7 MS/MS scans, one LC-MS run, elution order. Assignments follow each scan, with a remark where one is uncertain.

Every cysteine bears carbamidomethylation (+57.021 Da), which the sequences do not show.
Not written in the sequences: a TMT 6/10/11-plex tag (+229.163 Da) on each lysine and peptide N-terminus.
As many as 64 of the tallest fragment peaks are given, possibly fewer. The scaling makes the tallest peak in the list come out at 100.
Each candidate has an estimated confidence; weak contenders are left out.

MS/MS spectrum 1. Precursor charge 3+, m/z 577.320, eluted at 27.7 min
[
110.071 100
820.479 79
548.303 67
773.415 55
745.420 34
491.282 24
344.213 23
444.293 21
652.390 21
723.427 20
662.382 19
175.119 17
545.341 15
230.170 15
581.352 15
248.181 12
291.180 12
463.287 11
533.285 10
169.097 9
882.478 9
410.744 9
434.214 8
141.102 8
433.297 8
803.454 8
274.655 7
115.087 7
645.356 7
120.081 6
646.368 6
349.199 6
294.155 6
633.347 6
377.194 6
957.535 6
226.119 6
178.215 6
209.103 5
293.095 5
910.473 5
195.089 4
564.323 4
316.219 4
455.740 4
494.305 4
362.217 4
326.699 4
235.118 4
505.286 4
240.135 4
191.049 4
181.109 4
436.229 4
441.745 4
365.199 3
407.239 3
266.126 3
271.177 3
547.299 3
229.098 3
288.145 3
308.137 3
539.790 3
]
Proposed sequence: NFGPQHPAAHGVLR [99%]
Backbone bonds with an ion: 11 of 13 | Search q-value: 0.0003 | From protein: NADH dehydrogenase [ubiquinone] iron-sulfur protein 2, mitochondrial (Ndufs2, Q91WD5) | Specificity: one end was not made by the enzyme
Fragment ions: {"110.07": "H immonium", "120.08": "F immonium", "141.10": "internal PA-CO", "169.10": "internal PA", "175.12": "y1", "181.11": "internal AH-CO", "195.09": "internal HG", "209.10": "internal AH", "226.12": "internal PQ", "230.17": "cleaved tag", "235.12": "internal HP", "240.14": "internal PAA", "266.13": "internal QH", "271.18": "y2-NH3", "291.18": "y5^2+", "294.16": "internal HGV", "316.22": "a1", "326.70": "y6^2+", "344.21": "b1", "362.22": "y7^2+", "377.19": "internal HPAA", "407.24": "internal HGVL", "410.74": "y8^2+", "434.21": "internal QHPA", "444.29": "y4", "455.74": "b6^2+", "463.29": "a2", "491.28": "b2", "533.29": "internal PAAHGV", "539.79": "b8^2+", "548.30": "b3", "564.32": "y5-NH3", "581.35": "y5", "645.36": "b4", "652.39": "y6", "723.43": "y7", "745.42": "a5", "773.42": "b5", "803.45": "y8-NH3", "820.48": "y8", "882.48": "a6", "910.47": "b6", "957.54": "y9"}

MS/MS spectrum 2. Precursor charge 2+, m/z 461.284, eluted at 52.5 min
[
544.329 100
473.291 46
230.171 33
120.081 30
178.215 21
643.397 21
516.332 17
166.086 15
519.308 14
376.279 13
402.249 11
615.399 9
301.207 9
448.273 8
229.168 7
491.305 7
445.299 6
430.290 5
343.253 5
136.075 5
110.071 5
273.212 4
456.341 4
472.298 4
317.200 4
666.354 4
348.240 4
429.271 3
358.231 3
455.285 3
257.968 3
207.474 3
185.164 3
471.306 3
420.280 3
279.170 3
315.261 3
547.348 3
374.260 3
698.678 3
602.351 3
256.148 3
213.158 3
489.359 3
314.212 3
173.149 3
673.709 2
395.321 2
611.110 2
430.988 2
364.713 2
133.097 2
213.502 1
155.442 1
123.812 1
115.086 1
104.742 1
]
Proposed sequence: ATAAVIF [50%] / ATAAVLF [50%]
Leucine and isoleucine cannot be told apart here.
Fragment ions, assuming the first: {"120.08": "F immonium", "166.09": "y1", "185.16": "internal VI-CO", "213.16": "internal VI", "230.17": "cleaved tag", "273.21": "a1", "279.17": "y2", "301.21": "b1", "374.26": "a2", "445.30": "a3", "455.29": "b3-H2O", "473.29": "b3", "516.33": "a4", "544.33": "b4", "615.40": "a5", "643.40": "b5"}

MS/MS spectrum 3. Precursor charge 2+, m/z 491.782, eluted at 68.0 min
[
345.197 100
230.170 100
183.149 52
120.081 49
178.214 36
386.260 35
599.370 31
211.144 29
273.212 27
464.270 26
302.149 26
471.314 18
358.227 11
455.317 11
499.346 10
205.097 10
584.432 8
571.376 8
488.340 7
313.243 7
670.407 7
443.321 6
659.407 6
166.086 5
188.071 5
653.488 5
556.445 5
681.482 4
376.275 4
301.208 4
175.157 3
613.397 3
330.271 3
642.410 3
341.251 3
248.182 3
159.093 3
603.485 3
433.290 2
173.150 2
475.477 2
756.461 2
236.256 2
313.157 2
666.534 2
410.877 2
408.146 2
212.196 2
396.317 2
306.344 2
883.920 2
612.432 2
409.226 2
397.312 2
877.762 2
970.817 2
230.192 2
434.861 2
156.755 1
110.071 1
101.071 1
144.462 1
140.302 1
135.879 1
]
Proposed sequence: AGLQAFF [65%]
Fragment ions: {"101.07": "Q immonium", "120.08": "F immonium", "166.09": "y1", "230.17": "cleaved tag", "273.21": "a1", "301.21": "b1", "313.16": "y2", "358.23": "b2", "443.32": "a3", "471.31": "b3", "571.38": "a4", "599.37": "b4", "642.41": "a5", "670.41": "b5"}

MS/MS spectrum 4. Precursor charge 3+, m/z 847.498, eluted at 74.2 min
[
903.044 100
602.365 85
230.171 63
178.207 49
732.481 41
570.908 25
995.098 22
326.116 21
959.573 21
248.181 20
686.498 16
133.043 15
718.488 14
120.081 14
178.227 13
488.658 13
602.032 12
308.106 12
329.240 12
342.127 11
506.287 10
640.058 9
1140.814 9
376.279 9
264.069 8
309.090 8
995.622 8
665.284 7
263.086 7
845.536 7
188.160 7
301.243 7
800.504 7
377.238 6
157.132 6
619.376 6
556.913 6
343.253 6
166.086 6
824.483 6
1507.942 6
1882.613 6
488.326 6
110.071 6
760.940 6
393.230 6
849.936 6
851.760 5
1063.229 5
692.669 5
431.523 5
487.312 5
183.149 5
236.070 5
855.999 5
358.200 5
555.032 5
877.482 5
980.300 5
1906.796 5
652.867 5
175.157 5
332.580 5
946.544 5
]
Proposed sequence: VKPKPPEPEDLAIICF [99%]
Backbone bonds with an ion: 10 of 15 | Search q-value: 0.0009 | From protein: Long-chain-fatty-acid--CoA ligase 1 (Acsl1, P41216) | Specificity: one end was not made by the enzyme
Fragment ions: {"120.08": "F immonium", "133.04": "C(cam) immonium", "166.09": "y1", "230.17": "cleaved tag", "301.24": "a1", "308.11": "y2-H2O", "326.12": "y2", "329.24": "b1", "342.13": "internal PED", "570.91": "b4^2+", "686.50": "b2", "732.48": "b7^2+", "845.54": "b9^2+", "903.04": "b10^2+", "959.57": "b11^2+", "995.10": "b12^2+", "1140.81": "b4"}

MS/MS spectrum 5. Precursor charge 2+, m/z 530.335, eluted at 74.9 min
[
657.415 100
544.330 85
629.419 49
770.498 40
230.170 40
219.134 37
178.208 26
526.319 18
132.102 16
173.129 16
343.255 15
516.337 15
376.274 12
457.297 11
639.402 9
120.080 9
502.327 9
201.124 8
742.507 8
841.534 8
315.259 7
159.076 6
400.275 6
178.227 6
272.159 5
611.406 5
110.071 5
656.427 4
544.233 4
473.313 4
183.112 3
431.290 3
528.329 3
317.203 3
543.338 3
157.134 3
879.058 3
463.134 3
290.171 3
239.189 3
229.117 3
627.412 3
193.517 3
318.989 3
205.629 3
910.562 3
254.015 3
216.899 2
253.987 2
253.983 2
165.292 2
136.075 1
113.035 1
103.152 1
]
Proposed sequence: LGGSVVVSL [99%]
Backbone bonds with an ion: 6 of 8 | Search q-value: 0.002 | From protein: Cofilin-2 (Cfl2, P45591) | Specificity: one end was not made by the enzyme
Fragment ions: {"132.10": "y1", "201.12": "y2-H2O", "219.13": "y2", "230.17": "cleaved tag", "315.26": "a1", "343.26": "b1", "400.28": "b2", "457.30": "b3", "516.34": "y5", "526.32": "b4-H2O", "544.33": "b4", "841.53": "b7", "910.56": "b8-H2O"}

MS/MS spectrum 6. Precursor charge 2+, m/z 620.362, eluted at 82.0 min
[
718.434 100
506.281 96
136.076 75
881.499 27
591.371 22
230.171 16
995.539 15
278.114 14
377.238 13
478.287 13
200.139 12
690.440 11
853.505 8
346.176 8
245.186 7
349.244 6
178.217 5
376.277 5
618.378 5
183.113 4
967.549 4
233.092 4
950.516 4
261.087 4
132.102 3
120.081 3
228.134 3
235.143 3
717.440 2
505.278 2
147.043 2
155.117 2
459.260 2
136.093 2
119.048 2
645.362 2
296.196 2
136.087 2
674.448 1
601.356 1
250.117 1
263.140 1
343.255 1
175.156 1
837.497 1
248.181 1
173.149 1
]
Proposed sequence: FEIVYNLL [98%]
Backbone bonds with an ion: 6 of 7 | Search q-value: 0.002 | From protein: NADH dehydrogenase [ubiquinone] iron-sulfur protein 3, mitochondrial (Ndufs3, Q9DCT2) | Specificity: one end was not made by the enzyme
Fragment ions: {"120.08": "F immonium", "132.10": "y1", "136.08": "Y immonium", "200.14": "internal NL-CO", "228.13": "internal NL", "230.17": "cleaved tag", "235.14": "internal VY-CO", "245.19": "y2", "250.12": "internal YN-CO", "263.14": "internal VY", "278.11": "internal YN", "349.24": "a1", "377.24": "b1", "478.29": "a2", "506.28": "b2", "591.37": "a3", "601.36": "b3-H2O", "690.44": "a4", "718.43": "b4", "853.51": "a5", "881.50": "b5", "967.55": "a6", "995.54": "b6"}

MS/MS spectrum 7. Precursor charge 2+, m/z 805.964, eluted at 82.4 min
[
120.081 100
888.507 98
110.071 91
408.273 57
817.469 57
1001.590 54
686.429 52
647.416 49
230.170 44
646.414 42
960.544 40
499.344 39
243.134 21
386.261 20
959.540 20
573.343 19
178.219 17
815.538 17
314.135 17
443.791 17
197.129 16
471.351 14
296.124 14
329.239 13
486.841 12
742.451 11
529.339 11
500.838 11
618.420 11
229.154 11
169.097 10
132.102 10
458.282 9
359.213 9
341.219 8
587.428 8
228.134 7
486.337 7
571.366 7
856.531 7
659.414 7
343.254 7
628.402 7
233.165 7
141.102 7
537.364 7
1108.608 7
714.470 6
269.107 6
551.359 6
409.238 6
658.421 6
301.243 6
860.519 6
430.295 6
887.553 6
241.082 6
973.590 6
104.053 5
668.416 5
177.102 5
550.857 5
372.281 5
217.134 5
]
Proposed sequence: ELTLMALHMIPL [99%]
Backbone bonds with an ion: 8 of 11 | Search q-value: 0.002 | Specificity: one end was not made by the enzyme
Fragment ions: {"104.05": "M immonium", "110.07": "H immonium", "132.10": "y1", "229.15": "y2", "230.17": "cleaved tag", "359.21": "b1", "573.34": "b3", "668.42": "b4-H2O", "686.43": "b4", "817.47": "b5", "888.51": "b6", "973.59": "a7", "1001.59": "b7"}

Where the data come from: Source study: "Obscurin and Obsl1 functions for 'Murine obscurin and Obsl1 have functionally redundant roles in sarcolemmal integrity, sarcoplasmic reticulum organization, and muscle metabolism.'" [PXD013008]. The sample is from Mus musculus. Recorded for this sample: run type: fraction series; material: soleus muscle. Protease: trypsin. Fragmentation by HCD; spectra measured on LTQ Orbitrap Elite.